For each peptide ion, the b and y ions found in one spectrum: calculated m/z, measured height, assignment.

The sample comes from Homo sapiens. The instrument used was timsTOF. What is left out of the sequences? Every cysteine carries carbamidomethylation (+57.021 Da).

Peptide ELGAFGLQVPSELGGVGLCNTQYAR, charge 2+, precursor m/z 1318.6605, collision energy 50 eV
371.193 35 b(4)
409.219 43 y(3)
518.261 33 b(5)
537.278 28 y(4)
575.282 24 b(6)
638.326 22 y(5)
688.366 41 b(7)
752.369 15 y(6)
816.425 42 b(8)
912.399 32 y(7)
915.493 100 b(9)
1025.483 9 y(8)
1082.505 33 y(9)
1099.578 24 b(11)
1181.573 21 y(10)
1228.621 14 b(12)
1238.595 16 y(11)
1295.616 23 y(12)
1341.705 18 b(13)
1408.700 12 y(13)
1537.743 21 y(14)
1554.816 18 b(16)
1624.775 19 y(15)

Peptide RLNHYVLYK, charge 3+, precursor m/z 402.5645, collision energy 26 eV
261.151 36 b(4) 2+
270.192 23 b(2)
310.176 14 y(2)
342.682 31 b(5) 2+
384.235 36 b(3)
392.217 29 b(6) 2+
423.260 20 y(3)
448.759 42 b(7) 2+
521.294 100 b(4)
522.329 19 y(4)
530.290 23 b(8) 2+
684.358 28 b(5)
685.392 21 y(5)
783.426 27 b(6)
896.510 11 b(7)
1049.578 18 y(8)

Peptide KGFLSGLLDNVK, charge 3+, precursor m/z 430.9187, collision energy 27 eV
333.192 87 b(3)
360.224 30 y(3)
446.276 71 b(4)
466.266 60 b(9) 2+
475.251 84 y(4)
588.335 95 y(5)
590.330 100 b(6)
701.419 52 y(6)
703.414 30 b(7)
758.441 32 y(7)

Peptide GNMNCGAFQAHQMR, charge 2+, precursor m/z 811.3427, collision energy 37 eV
417.155 41 b(4)
434.218 24 y(3)
571.277 67 y(4)
577.186 40 b(5)
642.314 68 y(5)
770.373 100 y(6)
852.313 53 b(8)
917.441 69 y(7)
980.371 78 b(9)
988.478 91 y(8)
1045.500 36 y(9)
1051.408 51 b(10)
1188.467 34 b(11)
1205.530 58 y(10)

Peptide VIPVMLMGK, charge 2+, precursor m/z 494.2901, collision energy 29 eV
204.134 70 y(2)
335.175 44 y(3)
448.259 41 y(4)
579.299 22 y(5)
678.368 68 y(6)
775.420 52 y(7)
841.467 29 b(8)
888.505 100 y(8)

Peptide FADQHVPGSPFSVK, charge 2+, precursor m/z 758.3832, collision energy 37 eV
333.213 24 y(3)
334.140 13 b(3)
462.198 14 b(4)
480.282 18 y(4)
577.334 12 y(5)
599.257 38 b(5)
664.366 26 y(6)
698.326 83 b(6)
721.388 9 y(7)
795.378 14 b(7)
818.441 100 y(8)
917.509 19 y(9)
939.432 11 b(9)
1036.485 13 b(10)
1054.568 15 y(10)
1182.627 9 y(11)
1183.553 12 b(11)
1270.585 8 b(12)

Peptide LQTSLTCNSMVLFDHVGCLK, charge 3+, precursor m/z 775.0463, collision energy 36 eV
242.150 18 b(2)
343.198 16 b(3)
357.192 23 y(6) 2+
420.228 29 y(3)
430.230 22 b(4)
477.249 31 y(4)
488.239 26 y(8) 2+
543.314 23 b(5)
544.781 16 y(9) 2+
576.317 19 y(5)
594.316 32 y(10) 2+
703.352 19 y(12) 2+
713.376 12 y(6)
760.373 29 y(13) 2+
804.392 14 b(7)
828.403 12 y(7)
840.389 15 y(14) 2+
890.913 34 y(15) 2+
918.435 10 b(8)
947.455 32 y(16) 2+
975.472 26 y(8)
990.971 62 y(17) 2+
1032.471 45 b(18) 2+
1041.495 100 y(18) 2+
1088.556 15 y(9)
1089.013 26 b(19) 2+
1105.524 28 y(19) 2+
1136.507 8 b(10)
1187.624 17 y(10)
1235.576 13 b(11)
1318.665 13 y(11)
1405.697 18 y(12)

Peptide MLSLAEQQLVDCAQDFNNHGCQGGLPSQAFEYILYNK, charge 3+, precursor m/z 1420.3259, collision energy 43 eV
261.156 100 y(2)
424.219 27 y(3)
537.303 69 y(4)
645.328 37 b(6)
650.387 53 y(5)
773.386 46 b(7)
813.451 44 y(6)
901.445 31 b(8)
942.493 38 y(7)
1014.529 58 b(9)
1113.597 96 b(10)
1228.624 42 b(11)

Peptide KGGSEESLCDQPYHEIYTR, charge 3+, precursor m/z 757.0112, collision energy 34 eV
409.711 83 y(6) 2+
539.769 100 y(8) 2+
603.799 62 y(9) 2+
681.357 35 y(5)
741.328 24 y(11) 2+
788.378 21 b(8)
859.360 45 b(15) 2+
905.907 17 y(14) 2+
1063.436 35 b(10)
1451.611 12 b(13)